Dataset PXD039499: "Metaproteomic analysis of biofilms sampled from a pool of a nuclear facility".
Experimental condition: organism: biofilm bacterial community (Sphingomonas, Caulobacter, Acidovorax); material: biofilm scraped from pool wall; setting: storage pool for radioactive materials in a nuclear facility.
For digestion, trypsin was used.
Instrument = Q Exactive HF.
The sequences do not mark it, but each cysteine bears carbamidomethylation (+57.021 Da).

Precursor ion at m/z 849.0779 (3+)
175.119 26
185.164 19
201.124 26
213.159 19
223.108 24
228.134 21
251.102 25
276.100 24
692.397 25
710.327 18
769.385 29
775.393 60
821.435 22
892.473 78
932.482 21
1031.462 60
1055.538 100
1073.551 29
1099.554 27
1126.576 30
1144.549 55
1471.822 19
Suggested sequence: M[Oxidation]IHNGIEYGLM[Oxidation]QAYAEGFDILK (highly likely)
Modifications: oxidation on M1 and oxidation on M11 | Molecular formula: C114H173N27O35S2 | Monoisotopic mass: 2544.2029 Da | Share of listed intensity explained: 54% | Bonds covered: 7 of 21 | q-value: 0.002 | Observed mass: 2544.212 Da
Annotation:
175.119 26 unknown
185.164 19 unknown
201.124 26 unknown
213.159 19 unknown
223.108 24 unknown
228.134 21 unknown
251.102 25 unknown
276.100 24 int M[Oxidation]Q
692.397 25 y6
710.327 18 b12^2
769.385 29 unknown
775.393 60 unknown
821.435 22 y7
892.473 78 y8
932.482 21 unknown
1031.462 60 b9
1055.538 100 y9
1073.551 29 unknown
1099.554 27 unknown
1126.576 30 y10
1144.549 55 b10
1471.822 19 unknown